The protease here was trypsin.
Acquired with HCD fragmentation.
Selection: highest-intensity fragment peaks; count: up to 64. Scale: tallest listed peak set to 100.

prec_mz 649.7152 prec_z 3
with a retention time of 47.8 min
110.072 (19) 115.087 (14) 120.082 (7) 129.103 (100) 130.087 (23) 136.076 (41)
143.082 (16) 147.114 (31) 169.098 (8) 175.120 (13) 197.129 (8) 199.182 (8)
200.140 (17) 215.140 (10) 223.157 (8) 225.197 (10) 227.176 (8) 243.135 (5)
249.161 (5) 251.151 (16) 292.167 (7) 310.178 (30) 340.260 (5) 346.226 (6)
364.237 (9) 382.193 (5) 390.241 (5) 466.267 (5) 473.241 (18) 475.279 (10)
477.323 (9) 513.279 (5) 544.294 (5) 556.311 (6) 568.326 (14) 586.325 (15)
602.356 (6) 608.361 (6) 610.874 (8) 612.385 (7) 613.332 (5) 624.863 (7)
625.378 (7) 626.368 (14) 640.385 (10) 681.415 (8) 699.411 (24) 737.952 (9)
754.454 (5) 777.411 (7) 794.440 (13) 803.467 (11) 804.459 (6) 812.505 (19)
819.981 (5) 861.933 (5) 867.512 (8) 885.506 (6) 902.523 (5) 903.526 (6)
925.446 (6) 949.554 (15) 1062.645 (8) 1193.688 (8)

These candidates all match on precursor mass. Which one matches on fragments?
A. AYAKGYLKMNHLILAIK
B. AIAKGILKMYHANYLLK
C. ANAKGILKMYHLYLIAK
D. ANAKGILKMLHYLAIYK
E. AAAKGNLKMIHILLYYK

E. For the b and y ions, the match counts are 1 for A, 1 for B, 1 for C, 2 for D and 21 for E.

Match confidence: 99%
Identified fragments:
- 147.114: y1
- 310.178: y2
- 473.241: y3
- 586.325: y4
- 699.411: y5
- 812.505: y6
- 949.554: y7
- 475.279: y7++
- 1062.645: y8
- 1193.688: y9
- 803.467: y13++
- 867.512: y14++
- 602.356: y15+++
- 143.082: b2
- 513.279: b6
- 626.368: b7
- 754.454: b8
- 885.506: b9
- 568.326: b11++
- 624.863: b12++
- 681.415: b13++
- 737.952: b14++
- 129.103: y1-H2O
- 130.087: y1-NH3
- 292.167: y2-H2O
- 608.361: b7-H2O
- 115.087: a2
- 199.182: internal IL-CO
- 200.140: internal AK
- 223.157: internal IH-CO
- 227.176: internal IL
- 251.151: internal IH
- 340.260: internal ILL
- 364.237: internal IHI
- 382.193: internal MIH
- 390.241: internal LLY
- 477.323: internal IHIL
- 110.072: Imm-H
- 136.076: Imm-Y